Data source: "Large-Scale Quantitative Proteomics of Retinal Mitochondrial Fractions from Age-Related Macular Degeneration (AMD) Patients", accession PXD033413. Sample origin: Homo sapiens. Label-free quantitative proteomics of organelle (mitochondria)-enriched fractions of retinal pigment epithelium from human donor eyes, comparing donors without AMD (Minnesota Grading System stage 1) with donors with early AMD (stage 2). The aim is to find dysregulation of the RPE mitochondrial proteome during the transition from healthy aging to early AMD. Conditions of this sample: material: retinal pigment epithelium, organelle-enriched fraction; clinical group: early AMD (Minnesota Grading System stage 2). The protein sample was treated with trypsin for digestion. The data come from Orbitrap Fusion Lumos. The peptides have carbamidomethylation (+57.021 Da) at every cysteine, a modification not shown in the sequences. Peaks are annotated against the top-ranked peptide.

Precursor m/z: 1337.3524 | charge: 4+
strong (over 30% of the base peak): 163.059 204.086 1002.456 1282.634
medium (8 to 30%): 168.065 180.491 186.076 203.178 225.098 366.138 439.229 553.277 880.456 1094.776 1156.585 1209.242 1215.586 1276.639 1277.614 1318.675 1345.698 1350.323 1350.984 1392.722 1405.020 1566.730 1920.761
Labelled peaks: nothing assigned
Putative IDs: unassigned
Measured neutral mass: 5345.380 Da